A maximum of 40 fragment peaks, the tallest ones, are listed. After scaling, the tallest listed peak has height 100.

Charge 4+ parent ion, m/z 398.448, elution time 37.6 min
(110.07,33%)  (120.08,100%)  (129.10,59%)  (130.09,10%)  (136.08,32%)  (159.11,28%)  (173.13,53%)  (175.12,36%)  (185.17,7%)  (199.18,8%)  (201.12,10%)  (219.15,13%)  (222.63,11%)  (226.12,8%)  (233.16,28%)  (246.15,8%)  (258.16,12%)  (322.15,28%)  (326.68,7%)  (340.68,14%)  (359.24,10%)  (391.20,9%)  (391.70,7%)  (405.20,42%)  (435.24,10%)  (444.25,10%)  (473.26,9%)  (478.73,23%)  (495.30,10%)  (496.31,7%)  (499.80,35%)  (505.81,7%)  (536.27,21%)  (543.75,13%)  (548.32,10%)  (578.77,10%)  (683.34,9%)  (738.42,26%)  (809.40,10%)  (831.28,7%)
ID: SRLGEHEFEALM(+15.99)R (0.99)
Calculated mass: 1589.7620 Da | Precursor neutral mass: 1589.763 Da
Matched peaks:
110.07 → imm(H)
120.08 → imm(F)
175.12 → y1
258.16 → y2-CH4SO
322.15 → y2
340.68 → b6++
391.70 → y6++
405.20 → b7++
435.24 → y3
478.73 → b8++
578.77 → b10++
809.40 → b7

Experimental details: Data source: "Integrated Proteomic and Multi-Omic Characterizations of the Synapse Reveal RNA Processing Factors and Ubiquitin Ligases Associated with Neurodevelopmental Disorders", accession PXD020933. Species in the dataset: Homo sapiens and Mus musculus. Sample details: material: fetal cortex; time: third trimester; extract: postsynaptic density fraction. The proteins had been digested by trypsin. The instrument was Q Exactive, and the fragmentation method was HCD.